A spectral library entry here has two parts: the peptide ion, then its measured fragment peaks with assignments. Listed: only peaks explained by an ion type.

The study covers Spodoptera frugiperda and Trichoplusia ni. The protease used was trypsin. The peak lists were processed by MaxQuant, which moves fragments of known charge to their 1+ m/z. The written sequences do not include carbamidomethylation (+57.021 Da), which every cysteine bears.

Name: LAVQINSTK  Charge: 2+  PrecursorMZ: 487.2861
<pre>
129.103=14 [y1-H2O]
130.087=1 [y1-NH3]
143.118=7 [int(AV-CO)]
147.113=8 [y1]
157.134=42 [a2]
171.113=3 [int(AV)]
185.129=57 [b2]
228.134=19 [int(VQ)]
248.161=6 [y2]
284.197=5 [b3]
299.172=7 [int(AVQ)]
335.194=10 [y3]
336.687=5 [y6-H2O²⁺]
341.218=3 [int(VQI)]
356.195=2 [int(QIN)]
412.256=3 [b4]
430.743=2 [y8²⁺]
432.209=3 [y4-NH3]
449.236=31 [y4]
455.263=1 [int(VQIN)]
545.292=3 [y5-NH3]
562.320=58 [y5]
672.371=8 [y6-H2O]
673.353=34 [y6-NH3]
690.379=75 [y6]
772.420=5 [y7-NH3]
789.447=100 [y7]
843.458=5 [y8-NH3]
860.485=62 [y8]
</pre>
Confidence in the match: high

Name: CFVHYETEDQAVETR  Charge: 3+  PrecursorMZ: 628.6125
<pre>
120.081=7 [imm. F]
136.075=10 [imm. Y]
175.118=13 [y1]
276.167=41 [y2]
280.112=15 [a2]
405.210=43 [y3]
504.281=83 [y4]
544.235=19 [b4]
575.314=100 [y5]
591.233=16 [b9²⁺]
686.350=12 [y6-NH3]
703.369=10 [y6]
818.415=11 [y7]
836.344=23 [b6]
937.391=14 [b7]
1066.416=11 [b8]
</pre>
Confidence in the match: high

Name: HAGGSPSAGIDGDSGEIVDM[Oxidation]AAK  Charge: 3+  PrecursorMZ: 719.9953
<pre>
143.118=6 [int(GI-CO)]
147.113=4 [y1]
171.113=3 [int(GI)]
173.056=3 [int(DG)]
187.071=3 [int(GE)]
203.066=2 [int(DS)]
209.104=8 [b2]
218.150=4 [y2]
229.117=2 [int(ID)]
260.088=2 [int(GDS)]
274.103=4 [int(SGE)]
286.140=5 [int(GID)]
288.083=5 [int(DGD)]
288.630=3 [b7-H2O²⁺]
289.187=5 [y3]
372.225=5 [y4-CH4SO]
375.113=2 [int(DGDS)]
392.168=10 [b5-H2O]
410.178=19 [b5]
436.225=9 [y4]
487.254=8 [y5-CH4SO]
551.250=22 [y5]
576.254=14 [b7-H2O]
586.322=11 [y6-CH4SO]
594.262=16 [b7]
647.290=18 [b8-H2O]
650.319=35 [y6]
665.302=20 [b8]
699.407=11 [y7-CH4SO]
704.312=16 [b9-H2O]
722.323=100 [b9]
763.403=26 [y7]
807.408=7 [a10]
828.448=5 [y8-CH4SO]
835.407=27 [b10]
885.469=12 [y9-CH4SO]
892.447=10 [y8]
949.467=14 [y9]
972.504=9 [y10-CH4SO]
1007.464=4 [b12]
1036.498=20 [y10]
1087.525=4 [y11-CH4SO]
1104.479=3 [b13-H2O]
1122.476=9 [b13]
1144.552=5 [y12-CH4SO]
1208.542=20 [y12]
1259.576=18 [y13-CH4SO]
1266.536=4 [b15]
1305.553=3 [y13-H2O]
1306.567=4 [y13-H2O M+1]
1323.574=26 [y13]
1377.565=4 [b16-H2O]
1395.583=8 [b16]
</pre>
Confidence in the match: high

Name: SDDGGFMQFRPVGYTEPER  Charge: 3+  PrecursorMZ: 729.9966
<pre>
120.081=6 [imm. F]
136.076=5 [imm. Y]
169.134=6 [int(PV-CO)]
175.072=11 [a2]
175.119=8 [y1]
197.129=6 [int(PV)]
203.067=15 [b2]
227.102=2 [int(EP)]
230.077=3 [int(DGG)]
300.083=2 [b3-H2O]
318.092=5 [b3]
384.189=7 [y3-NH3]
401.215=18 [y3]
414.125=3 [b5-H2O]
515.251=2 [y9-H2O²⁺]
631.303=3 [y5]
851.395=14 [y7]
950.451=4 [y8]
1047.517=28 [y9]
1186.589=3 [y10-NH3]
1203.614=11 [y10]
1350.683=29 [y11]
1461.716=8 [y12-NH3]
1478.742=47 [y12]
1591.768=2 [y13-H2O]
1609.783=85 [y13]
1756.852=44 [y14]
1813.873=46 [y15]
1853.859=2 [y16-NH3]
1870.894=93 [y16]
1967.895=6 [y17-H2O]
1985.922=100 [y17]
2100.958=13 [y18]
</pre>
Confidence in the match: high